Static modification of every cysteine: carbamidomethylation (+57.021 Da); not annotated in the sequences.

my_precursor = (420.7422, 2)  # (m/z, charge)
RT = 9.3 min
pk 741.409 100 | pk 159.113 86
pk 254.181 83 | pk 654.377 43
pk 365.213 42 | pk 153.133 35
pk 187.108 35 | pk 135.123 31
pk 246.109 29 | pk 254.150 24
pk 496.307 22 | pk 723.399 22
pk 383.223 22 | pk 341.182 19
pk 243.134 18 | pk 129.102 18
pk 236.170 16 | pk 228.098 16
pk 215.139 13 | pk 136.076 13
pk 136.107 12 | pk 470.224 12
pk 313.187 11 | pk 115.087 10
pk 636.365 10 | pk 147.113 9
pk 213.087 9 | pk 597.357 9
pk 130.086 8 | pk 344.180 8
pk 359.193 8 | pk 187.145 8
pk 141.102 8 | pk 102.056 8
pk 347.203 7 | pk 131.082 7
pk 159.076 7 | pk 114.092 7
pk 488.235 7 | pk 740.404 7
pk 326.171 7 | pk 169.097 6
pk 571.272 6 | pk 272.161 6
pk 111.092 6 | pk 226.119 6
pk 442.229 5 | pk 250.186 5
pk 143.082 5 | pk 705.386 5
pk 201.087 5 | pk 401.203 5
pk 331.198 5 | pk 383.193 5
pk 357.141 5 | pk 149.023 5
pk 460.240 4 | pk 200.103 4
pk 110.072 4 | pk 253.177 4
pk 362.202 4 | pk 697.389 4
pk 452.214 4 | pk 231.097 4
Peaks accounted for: 153.133: y(1) +K[Label:13C(6)]; 254.181: y(2) +T; 383.223: y(3) +E; 496.307: y(4) +L; 597.357: y(5) +T; 654.377: y(6) +G; 741.409: y(7) +S; 187.108: b(2) +VS; 135.123: y(1)-H2O; 136.107: y(1)-NH3; 236.170: y(2)-H2O; 365.213: y(3)-H2O; 636.365: y(6)-H2O; 723.399: y(7)-H2O; 362.202: y(7)-H2O^2; 169.097: b(2)-H2O; 226.119: b(3)-H2O; 159.113: a(2); 131.082: int(GT-CO); 159.076: int(GT); 187.145: int(TL-CO); 213.087: int(ET-H2O); 215.139: int(TL); 228.098: int(SGT-H2O); 231.097: int(ET); 243.134: int(LE); 246.109: int(SGT); 254.150: int(GTL-H2O); 272.161: int(GTL); 326.171: int(TLE-H2O); 344.180: int(TLE); 359.193: int(SGTL); 401.203: int(GTLE); 102.056: E immonium
Assignment: VSGTLETK[Label:13C(6)] - 99%
PTMs: a heavy SILAC label on K8 | Formula: C29[13C]6H63N9O14 | Monoisotopic mass: 839.4696 Da | Precursor error: +0.3 ppm | Protein: Non-selective voltage-gated ion channel VDAC2 (Vdac2, Q60930) | Protein positions: 66-73 | Organism: Mus musculus | Observed mass: 839.470 Da | Order taken from the database: none

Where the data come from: Sample origin: Mus musculus. Recorded for this sample: treatment: germ-free. The protein sample was treated with trypsin for digestion. Tandem mass spectra were obtained by HCD.